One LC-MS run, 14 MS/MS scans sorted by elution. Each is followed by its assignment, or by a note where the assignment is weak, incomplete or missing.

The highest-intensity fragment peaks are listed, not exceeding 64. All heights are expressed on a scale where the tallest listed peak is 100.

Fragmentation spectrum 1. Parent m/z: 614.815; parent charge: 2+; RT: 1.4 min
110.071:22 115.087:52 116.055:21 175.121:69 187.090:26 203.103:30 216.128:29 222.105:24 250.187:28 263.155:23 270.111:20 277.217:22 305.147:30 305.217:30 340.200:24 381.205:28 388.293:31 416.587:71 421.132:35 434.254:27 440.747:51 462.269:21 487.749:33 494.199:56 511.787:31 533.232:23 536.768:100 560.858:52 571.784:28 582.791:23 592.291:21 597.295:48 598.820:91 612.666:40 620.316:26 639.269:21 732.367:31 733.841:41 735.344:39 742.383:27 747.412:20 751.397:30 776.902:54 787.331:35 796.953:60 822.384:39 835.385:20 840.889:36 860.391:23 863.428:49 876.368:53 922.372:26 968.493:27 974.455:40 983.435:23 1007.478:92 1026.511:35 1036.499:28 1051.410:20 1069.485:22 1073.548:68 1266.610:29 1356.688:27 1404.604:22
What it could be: none found
Measured neutral mass: 1227.615 Da

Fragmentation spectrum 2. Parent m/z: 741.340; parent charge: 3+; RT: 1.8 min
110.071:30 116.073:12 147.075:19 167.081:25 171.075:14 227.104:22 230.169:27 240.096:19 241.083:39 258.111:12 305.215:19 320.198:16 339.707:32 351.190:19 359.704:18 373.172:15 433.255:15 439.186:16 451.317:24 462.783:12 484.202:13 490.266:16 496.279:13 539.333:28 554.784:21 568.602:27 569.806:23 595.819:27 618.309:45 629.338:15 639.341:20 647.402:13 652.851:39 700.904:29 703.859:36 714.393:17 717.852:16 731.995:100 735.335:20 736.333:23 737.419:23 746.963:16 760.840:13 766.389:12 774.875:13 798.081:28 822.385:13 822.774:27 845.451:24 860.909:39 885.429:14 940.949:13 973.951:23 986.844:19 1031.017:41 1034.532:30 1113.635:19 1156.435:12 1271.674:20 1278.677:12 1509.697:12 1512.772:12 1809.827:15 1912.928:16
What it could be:
1) [TMTpro]-RPC[Carbamidomethyl]PYEQAQGGDGPEEQ [0.90]
Cleavages seen: 7 of 16; Source protein: Protein unc-93 homolog B1 (UNC93B1, Q9H1C4); Measured neutral mass: 2220.998 Da; Residues the ladder does not order: R1-C3, P4-Q7, A8-Q9, D12-G13, P14-E15
Annotated peaks: 147.075 -> y1; 359.704 -> b3 2+; 618.309 -> b7 2+; 717.852 -> b9 2+; 774.875 -> b11 2+; 860.909 -> b13 2+; 973.951 -> b15 2+; 258.111 -> y2-H2O; 484.202 -> y4-H2O; 351.190 -> b3-NH3 2+; 735.335 -> precursor-H2O 3+; 305.215 -> intact tag

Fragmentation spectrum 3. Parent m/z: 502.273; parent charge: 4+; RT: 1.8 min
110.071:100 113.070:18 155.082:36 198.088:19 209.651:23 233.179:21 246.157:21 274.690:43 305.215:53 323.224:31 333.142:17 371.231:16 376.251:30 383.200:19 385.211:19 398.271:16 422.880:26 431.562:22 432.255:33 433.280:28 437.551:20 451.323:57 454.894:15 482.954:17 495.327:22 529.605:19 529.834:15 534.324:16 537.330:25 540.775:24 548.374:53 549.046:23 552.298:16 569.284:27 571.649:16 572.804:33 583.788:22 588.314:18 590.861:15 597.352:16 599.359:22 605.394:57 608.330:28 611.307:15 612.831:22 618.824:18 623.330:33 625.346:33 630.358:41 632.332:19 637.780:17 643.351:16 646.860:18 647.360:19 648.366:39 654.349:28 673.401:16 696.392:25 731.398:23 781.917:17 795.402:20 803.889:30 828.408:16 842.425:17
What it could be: no reliable match
Measured neutral mass: 2005.063 Da

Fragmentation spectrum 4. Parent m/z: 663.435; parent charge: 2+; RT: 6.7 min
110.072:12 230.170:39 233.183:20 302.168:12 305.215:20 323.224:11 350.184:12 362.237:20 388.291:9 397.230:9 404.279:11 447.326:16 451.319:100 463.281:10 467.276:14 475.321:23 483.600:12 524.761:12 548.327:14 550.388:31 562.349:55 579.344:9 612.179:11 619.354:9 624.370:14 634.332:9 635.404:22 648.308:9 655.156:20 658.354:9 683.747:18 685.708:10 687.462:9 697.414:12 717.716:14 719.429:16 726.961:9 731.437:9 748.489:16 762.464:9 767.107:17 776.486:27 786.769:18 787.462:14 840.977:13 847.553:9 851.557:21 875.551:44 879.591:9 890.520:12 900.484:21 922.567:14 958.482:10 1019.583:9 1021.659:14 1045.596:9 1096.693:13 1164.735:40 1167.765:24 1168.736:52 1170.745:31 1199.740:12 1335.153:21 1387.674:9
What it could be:
1) [TMTpro]-GLSTLVK[TMTpro] [0.25]
Measured neutral mass: 1324.855 Da
Annotated peaks: 451.319 -> y1; 550.388 -> y2; 851.557 -> y5; 362.237 -> b1; 475.321 -> b2; 562.349 -> b3; 776.486 -> b5; 875.551 -> b6; 447.326 -> a2; 748.489 -> a5; 847.553 -> a6; 305.215 -> intact tag

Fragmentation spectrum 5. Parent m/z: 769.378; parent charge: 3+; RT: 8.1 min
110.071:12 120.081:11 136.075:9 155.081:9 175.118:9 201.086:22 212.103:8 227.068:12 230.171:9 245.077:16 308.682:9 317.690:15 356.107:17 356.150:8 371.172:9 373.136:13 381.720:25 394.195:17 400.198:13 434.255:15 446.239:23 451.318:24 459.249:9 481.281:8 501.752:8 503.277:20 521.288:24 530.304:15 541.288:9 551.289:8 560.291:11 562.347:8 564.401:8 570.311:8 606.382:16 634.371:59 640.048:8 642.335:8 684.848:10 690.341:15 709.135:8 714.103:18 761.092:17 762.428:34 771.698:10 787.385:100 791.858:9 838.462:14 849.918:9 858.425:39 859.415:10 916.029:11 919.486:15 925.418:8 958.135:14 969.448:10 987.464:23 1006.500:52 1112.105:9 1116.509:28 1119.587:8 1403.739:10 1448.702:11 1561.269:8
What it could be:
1) [TMTpro]-ESIQEDLAEEAPC[Carbamidomethyl]LQGGR [0.99]
Cleavages seen: 13 of 17; Source protein: Phosphatidylinositol 3,4,5-trisphosphate 5-phosphatase 2 (INPPL1, O15357); Measured neutral mass: 2305.112 Da; Residues the ladder does not order: E5-D6, L14-G17
Annotated peaks: 175.118 -> y1; 530.304 -> y5; 690.341 -> y6; 787.385 -> y7; 394.195 -> y7 2+; 858.425 -> y8; 987.464 -> y9; 1116.509 -> y10; 434.255 -> b1; 521.288 -> b2; 634.371 -> b3; 762.428 -> b4; 1006.500 -> b6; 1119.587 -> b7; 1448.702 -> b10; 400.198 -> y4-NH3; 969.448 -> y9-H2O; 503.277 -> b2-H2O; 606.382 -> a3; 201.086 -> internal AE; 227.068 -> internal ED-H2O; 245.077 -> internal ED; 371.172 -> internal PC[Carbamidomethyl]L; 373.136 -> internal QED

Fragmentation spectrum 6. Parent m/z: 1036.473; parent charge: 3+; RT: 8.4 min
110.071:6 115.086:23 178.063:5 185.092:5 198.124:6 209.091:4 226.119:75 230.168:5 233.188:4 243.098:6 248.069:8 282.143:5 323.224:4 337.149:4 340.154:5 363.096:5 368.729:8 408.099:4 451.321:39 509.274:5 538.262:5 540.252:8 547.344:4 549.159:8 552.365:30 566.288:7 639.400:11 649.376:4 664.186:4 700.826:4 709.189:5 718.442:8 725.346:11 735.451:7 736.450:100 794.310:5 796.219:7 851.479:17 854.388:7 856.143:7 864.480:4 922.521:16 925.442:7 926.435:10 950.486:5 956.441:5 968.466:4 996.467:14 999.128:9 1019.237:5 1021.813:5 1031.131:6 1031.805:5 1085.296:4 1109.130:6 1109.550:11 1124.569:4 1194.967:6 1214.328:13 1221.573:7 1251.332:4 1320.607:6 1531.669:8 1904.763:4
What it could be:
1) [Acetyl]-AEPQPPSGGLTDEAALSC[Carbamidomethyl]C[Carbamidomethyl]SDADPSTK[TMTpro] [0.90]
Cleavages seen: 11 of 26; Source protein: Lactoylglutathione lyase (GLO1, Q04760); Measured neutral mass: 3106.397 Da; Residues the ladder does not order: A1-E2, P5-L16, S17-C19, S20-D21
Annotated peaks: 451.321 -> y1; 552.365 -> y2; 639.400 -> y3; 736.450 -> y4; 368.729 -> y4 2+; 851.479 -> y5; 922.521 -> y6; 1124.569 -> y8; 1531.669 -> y11; 1320.607 -> y23 2+; 243.098 -> b2; 340.154 -> b3; 718.442 -> y4-H2O; 282.143 -> internal PPS; 363.096 -> internal C[Carbamidomethyl]SD; 408.099 -> internal SC[Carbamidomethyl]C[Carbamidomethyl]; 509.274 -> internal PPSGGL

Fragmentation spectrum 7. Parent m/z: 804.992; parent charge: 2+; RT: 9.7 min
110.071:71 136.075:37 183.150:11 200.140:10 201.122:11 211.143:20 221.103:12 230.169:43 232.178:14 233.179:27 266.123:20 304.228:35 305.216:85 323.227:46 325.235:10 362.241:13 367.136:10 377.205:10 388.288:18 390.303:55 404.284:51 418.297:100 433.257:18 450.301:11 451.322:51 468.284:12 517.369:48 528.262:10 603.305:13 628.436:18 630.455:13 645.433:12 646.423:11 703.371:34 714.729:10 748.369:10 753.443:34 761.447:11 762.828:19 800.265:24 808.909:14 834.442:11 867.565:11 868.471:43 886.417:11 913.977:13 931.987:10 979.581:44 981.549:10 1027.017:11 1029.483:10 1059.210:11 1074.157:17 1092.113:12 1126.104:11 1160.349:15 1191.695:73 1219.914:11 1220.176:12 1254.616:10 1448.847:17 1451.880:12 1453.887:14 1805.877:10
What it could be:
1) [TMTpro]-LPLLDTNSK[TMTpro] [0.98]
Cleavages seen: 5 of 8; Source protein: Maestro heat-like repeat-containing protein family member 1 (MROH1, Q8NDA8); Measured neutral mass: 1607.969 Da; Residues the ladder does not order: P2-L3, T6-S8
Annotated peaks: 451.322 -> y1; 753.443 -> y4; 868.471 -> y5; 981.549 -> y6; 1191.695 -> y8; 418.297 -> b1; 628.436 -> b3; 390.303 -> a1; 305.216 -> intact tag

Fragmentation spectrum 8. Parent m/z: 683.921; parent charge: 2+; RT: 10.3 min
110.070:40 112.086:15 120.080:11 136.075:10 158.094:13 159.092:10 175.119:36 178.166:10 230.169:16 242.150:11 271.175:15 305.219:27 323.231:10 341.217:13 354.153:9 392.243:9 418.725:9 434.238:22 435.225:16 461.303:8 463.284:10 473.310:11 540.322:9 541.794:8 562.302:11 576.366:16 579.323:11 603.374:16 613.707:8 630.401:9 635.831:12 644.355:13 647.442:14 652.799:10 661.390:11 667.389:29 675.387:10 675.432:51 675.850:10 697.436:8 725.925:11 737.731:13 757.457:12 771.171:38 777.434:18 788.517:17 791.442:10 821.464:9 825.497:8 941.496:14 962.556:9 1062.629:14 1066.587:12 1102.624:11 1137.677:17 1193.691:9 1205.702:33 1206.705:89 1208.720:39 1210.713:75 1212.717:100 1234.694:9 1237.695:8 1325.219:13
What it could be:
1) [TMTpro]-SALVLQYLR [0.99]
Cleavages seen: 6 of 8; Source protein: Coagulation factor IX (F9, P00740); Measured neutral mass: 1365.827 Da; Residues the ladder does not order: Q6-L8
Annotated peaks: 175.119 -> y1; 579.323 -> y4; 392.243 -> b1; 463.284 -> b2; 576.366 -> b3; 675.432 -> b4; 788.517 -> b5; 158.094 -> y1-NH3; 271.175 -> y2-NH3; 434.238 -> y3-NH3; 562.302 -> y4-NH3; 675.387 -> y5-NH3; 647.442 -> a4; 341.217 -> internal VLQ; 112.086 -> imm R-NH3; 136.075 -> imm Y

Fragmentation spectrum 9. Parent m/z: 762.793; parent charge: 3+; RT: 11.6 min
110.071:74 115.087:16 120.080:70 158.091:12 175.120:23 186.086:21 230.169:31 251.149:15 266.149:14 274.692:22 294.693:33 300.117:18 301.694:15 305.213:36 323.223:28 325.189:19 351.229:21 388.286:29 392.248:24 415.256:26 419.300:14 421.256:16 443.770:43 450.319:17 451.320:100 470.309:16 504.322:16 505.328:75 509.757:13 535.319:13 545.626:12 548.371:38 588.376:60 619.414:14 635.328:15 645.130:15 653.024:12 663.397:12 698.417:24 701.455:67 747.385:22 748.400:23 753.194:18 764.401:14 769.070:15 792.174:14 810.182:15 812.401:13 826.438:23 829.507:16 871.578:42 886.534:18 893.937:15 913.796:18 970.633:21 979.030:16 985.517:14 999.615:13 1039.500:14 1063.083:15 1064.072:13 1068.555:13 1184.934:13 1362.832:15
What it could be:
1) [TMTpro]-SLPVQGLSETVGILHK[TMTpro] [0.99]
Cleavages seen: 11 of 15; Source protein: GRAM domain-containing protein 2B (GRAMD2B, Q96HH9); Measured neutral mass: 2285.357 Da; Residues the ladder does not order: P3-V4, S8-T10, G12-I13
Annotated peaks: 451.320 -> y1; 588.376 -> y2; 294.693 -> y2 2+; 351.229 -> y3 2+; 871.578 -> y5; 970.633 -> y6; 392.248 -> b1; 505.328 -> b2; 701.455 -> b4; 829.507 -> b5; 886.534 -> b6; 999.615 -> b7; 325.189 -> internal PVQ; 421.256 -> internal GILH; 110.071 -> imm H; 305.213 -> intact tag

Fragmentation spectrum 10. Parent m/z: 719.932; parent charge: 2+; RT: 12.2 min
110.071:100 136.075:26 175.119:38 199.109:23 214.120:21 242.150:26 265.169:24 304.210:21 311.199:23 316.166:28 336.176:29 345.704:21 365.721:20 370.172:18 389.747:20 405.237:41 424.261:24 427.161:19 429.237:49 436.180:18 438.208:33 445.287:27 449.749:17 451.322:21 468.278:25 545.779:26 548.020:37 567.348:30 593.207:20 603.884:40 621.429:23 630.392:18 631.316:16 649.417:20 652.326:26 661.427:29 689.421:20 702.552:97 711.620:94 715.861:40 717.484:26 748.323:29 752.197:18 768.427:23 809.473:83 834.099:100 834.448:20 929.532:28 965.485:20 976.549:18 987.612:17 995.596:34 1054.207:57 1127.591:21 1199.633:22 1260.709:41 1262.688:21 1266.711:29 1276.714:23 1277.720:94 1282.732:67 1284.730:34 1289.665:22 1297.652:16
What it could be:
1) [TMTpro]-YVLELLQTR [0.90]
Cleavages seen: 4 of 8; Source protein: Transmembrane protein 53 (TMEM53, Q6P2H8); Measured neutral mass: 1437.849 Da; Residues the ladder does not order: L3-E4, L5-T8
Annotated peaks: 175.119 -> y1; 630.392 -> y5; 468.278 -> b1; 567.348 -> b2; 809.473 -> b4; 136.075 -> imm Y

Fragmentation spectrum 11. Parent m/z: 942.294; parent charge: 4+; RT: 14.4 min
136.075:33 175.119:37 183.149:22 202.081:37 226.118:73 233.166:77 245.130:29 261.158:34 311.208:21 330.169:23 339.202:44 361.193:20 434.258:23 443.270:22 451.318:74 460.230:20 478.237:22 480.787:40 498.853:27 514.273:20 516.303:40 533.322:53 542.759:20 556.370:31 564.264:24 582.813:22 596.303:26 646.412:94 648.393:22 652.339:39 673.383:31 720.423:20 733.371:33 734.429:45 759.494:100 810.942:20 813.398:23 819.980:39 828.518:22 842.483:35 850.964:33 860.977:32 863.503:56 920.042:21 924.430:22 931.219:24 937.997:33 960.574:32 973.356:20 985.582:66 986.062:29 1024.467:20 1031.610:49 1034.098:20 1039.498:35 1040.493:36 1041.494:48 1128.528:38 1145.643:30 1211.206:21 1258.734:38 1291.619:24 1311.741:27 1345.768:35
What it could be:
1) [TMTpro]-EVILSGGAINSPQLLMLSGIGNADDLK[TMTpro]K[TMTpro] [0.99]
Cleavages seen: 16 of 27; Source protein: Choline dehydrogenase, mitochondrial (CHDH, Q8NE62); Measured neutral mass: 3765.147 Da; Residues the ladder does not order: S5-G7, P12-L15, G19-D24, L26-K27
Annotated peaks: 451.318 -> y1; 498.853 -> y3 2+; 556.370 -> y4 2+; 819.980 -> y10 2+; 863.503 -> y11 2+; 920.042 -> y12 2+; 985.582 -> y13 2+; 1211.206 -> y17 2+; 1311.741 -> y19 2+; 434.258 -> b1; 533.322 -> b2; 646.412 -> b3; 759.494 -> b4; 960.574 -> b7; 1031.610 -> b8; 1258.734 -> b10; 1345.768 -> b11; 828.518 -> b5-H2O; 202.081 -> internal SGG; 339.202 -> internal PQL

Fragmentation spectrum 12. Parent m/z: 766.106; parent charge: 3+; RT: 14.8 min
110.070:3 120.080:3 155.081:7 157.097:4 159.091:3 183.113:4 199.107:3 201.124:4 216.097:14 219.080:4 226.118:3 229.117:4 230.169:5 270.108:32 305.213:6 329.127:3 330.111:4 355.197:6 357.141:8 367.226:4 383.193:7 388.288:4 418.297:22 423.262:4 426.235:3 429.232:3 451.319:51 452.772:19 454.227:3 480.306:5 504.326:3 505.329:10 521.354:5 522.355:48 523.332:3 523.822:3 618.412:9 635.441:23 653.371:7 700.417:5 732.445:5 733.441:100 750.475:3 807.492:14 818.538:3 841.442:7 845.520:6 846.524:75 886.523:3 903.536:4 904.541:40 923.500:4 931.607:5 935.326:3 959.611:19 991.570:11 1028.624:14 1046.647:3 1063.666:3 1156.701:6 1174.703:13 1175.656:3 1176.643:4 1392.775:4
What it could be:
1) [TMTpro]-LSLDLLSQMSPGDLAK[TMTpro] [0.99]
Cleavages seen: 15 of 15; Source protein: E3 ubiquitin-protein ligase LRSAM1 (LRSAM1, Q6UWE0); Measured neutral mass: 2295.296 Da; Residues the ladder does not order: none
Annotated peaks: 451.319 -> y1; 522.355 -> y2; 635.441 -> y3; 750.475 -> y4; 807.492 -> y5; 904.541 -> y6; 452.772 -> y6 2+; 991.570 -> y7; 418.297 -> b1; 505.329 -> b2; 618.412 -> b3; 733.441 -> b4; 846.524 -> b5; 959.611 -> b6; 1046.647 -> b7; 1174.703 -> b8; 1392.775 -> b10; 732.445 -> y4-H2O; 367.226 -> y4-NH3 2+; 886.523 -> y6-H2O; 1028.624 -> b7-H2O; 1156.701 -> b8-H2O; 155.081 -> internal PG; 183.113 -> internal SL-H2O; 201.124 -> internal SL; 216.097 -> internal SQ; 219.080 -> internal MS; 229.117 -> internal LD; 270.108 -> internal PGD; 357.141 -> internal SPGD; 383.193 -> internal PGDL; 429.232 -> internal SLDL; 454.227 -> internal PGDLA; 305.213 -> intact tag

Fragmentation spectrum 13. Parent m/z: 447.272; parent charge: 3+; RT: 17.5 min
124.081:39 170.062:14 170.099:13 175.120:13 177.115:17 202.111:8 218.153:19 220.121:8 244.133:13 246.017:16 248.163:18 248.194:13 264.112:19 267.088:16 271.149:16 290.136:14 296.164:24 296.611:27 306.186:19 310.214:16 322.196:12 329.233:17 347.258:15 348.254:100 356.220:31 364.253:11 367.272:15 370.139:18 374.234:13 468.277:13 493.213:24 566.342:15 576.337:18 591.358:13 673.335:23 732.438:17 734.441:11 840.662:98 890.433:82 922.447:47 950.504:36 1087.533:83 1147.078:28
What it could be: no reliable match
Measured neutral mass: 1338.794 Da

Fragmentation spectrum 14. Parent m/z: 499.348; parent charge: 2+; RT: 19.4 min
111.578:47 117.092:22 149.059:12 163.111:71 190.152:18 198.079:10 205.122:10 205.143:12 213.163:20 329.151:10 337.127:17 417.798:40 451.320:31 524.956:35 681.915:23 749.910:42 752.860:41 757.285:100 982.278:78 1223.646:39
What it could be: not identified
Measured neutral mass: 996.681 Da

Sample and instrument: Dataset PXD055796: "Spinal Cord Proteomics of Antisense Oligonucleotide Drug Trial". The material is from Homo sapiens. Recorded for this sample: run type: fraction series; material: spinal cord tissue; extract: high-pH reversed-phase peptide fraction; fraction: 24. The enzyme used for digestion was trypsin. Measured on Orbitrap Astral (HCD).